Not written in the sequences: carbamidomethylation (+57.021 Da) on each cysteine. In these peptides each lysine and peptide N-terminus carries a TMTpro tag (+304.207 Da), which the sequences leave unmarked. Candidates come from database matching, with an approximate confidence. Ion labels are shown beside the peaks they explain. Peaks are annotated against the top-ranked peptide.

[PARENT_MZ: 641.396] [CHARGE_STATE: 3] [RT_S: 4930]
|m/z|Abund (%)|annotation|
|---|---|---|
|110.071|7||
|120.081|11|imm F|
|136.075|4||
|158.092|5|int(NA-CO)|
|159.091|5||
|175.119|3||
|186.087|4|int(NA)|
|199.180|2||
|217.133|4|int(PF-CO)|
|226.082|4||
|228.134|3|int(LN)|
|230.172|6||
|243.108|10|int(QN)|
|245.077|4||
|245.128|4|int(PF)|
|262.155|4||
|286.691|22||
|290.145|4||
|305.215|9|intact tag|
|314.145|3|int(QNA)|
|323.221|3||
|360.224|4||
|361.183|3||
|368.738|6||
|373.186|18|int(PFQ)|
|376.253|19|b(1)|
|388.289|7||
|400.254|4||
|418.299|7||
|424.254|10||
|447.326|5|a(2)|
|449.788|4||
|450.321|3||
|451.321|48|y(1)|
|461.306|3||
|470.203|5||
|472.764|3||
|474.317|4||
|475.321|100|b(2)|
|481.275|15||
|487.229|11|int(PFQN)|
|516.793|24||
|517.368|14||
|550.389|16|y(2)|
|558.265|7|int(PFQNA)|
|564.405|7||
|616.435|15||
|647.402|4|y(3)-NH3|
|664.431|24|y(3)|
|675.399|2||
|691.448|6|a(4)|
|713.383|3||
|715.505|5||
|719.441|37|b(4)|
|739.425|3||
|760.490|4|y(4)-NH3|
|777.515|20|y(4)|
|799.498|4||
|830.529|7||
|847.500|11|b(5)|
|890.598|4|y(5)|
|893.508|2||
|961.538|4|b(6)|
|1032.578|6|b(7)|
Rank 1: AVPFQNAILNVK, secure
Molecular formula: C77[13C]14H150N18[15N]4O22 | Monoisotopic mass: 1921.1646 Da | Backbone bonds with an ion: 10 of 11 | Protein: ADP-ribosylation factor-like protein 15 (ARL15, Q9NXU5) | Position in protein: 70-81 | Observed mass: 1921.166 Da

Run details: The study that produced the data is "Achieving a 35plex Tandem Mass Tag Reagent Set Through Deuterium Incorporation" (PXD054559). Sample organism: Homo sapiens. The sample: material: cells. Proteolytic enzyme: trypsin. Fragmentation technique: HCD.